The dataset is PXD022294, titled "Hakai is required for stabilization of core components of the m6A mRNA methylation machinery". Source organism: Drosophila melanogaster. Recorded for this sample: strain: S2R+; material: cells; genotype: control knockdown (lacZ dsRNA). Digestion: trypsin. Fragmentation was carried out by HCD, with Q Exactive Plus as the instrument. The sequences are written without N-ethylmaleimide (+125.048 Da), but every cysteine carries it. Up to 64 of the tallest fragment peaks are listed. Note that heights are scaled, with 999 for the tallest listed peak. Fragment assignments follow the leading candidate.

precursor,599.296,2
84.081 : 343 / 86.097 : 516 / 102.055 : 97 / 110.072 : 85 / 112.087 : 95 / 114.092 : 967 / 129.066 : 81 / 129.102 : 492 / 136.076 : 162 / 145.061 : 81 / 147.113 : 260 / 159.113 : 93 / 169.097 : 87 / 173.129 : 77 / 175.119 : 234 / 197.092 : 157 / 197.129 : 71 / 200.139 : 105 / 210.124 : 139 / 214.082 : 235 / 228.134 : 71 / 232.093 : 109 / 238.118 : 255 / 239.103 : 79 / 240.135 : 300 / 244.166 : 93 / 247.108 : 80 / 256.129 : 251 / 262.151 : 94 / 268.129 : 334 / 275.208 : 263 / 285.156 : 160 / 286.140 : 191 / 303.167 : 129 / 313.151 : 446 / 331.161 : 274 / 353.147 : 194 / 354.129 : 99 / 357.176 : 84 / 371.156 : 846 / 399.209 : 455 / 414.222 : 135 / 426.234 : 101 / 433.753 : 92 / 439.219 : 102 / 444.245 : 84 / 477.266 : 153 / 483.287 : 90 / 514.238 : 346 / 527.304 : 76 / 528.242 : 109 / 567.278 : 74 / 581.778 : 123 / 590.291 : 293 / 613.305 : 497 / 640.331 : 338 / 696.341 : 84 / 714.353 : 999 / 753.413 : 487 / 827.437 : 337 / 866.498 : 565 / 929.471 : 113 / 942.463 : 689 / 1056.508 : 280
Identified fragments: y1 +R (175.119), y2 +S (262.151), y3 +H (399.209), y4 +D (514.238), y5 +V (613.305), y6 +T (714.353), y7 +L (827.437), y7^2 (414.222), y8 +D (942.463), y9 +N (1056.508), b2 +(ac)-VN (256.129), b3 +D (371.156), y6-H2O (696.341), b2-H2O (238.118), b2-NH3 (239.103), b3-H2O (353.147), b3-NH3 (354.129), b5-H2O (567.278), a1 (114.092), a2 (228.134), precursor-H2O^2 (590.291), imm L/I (86.097), imm H (110.072), imm R-NH3 (112.087)
Rank 1: (ac)-VNDLTVDHSR (prob. 0.70)
Observed mass: 1196.577 Da